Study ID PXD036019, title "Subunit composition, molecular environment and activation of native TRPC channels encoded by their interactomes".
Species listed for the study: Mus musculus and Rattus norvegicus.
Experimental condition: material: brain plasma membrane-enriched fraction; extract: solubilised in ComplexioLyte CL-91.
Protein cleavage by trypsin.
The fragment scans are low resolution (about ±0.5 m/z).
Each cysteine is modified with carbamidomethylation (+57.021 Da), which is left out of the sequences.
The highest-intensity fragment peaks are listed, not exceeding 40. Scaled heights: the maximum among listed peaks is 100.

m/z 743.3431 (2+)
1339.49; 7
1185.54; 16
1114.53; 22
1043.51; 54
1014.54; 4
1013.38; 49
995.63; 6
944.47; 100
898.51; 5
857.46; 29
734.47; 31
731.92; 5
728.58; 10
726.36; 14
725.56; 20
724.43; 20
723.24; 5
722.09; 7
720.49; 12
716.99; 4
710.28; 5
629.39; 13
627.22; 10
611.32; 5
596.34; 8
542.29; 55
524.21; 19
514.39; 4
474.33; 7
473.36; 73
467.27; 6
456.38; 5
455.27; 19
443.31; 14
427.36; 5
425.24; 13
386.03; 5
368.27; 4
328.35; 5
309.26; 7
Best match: DGGAAAVSDPGDPTQK, 99%
PTMs: none
Precursor error: -1.8 ppm
Explained intensity: 82%
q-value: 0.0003
Fragment ions: {"425.24": "b6-H2O", "443.31": "b6", "455.27": "y4-H2O", "473.36": "y4", "474.33": "y4 iso1", "514.39": "a7", "524.21": "b7-H2O", "542.29": "b7", "611.32": "b8-H2O", "627.22": "y6-H2O", "629.39": "b8", "724.43": "y7-H2O", "734.47": "prec-H2O^2", "857.46": "y8", "898.51": "b11", "944.47": "y9", "995.63": "b12-H2O", "1013.38": "b12", "1014.54": "b12 iso1", "1043.51": "y10", "1114.53": "y11", "1185.54": "y12", "1339.49": "b15"}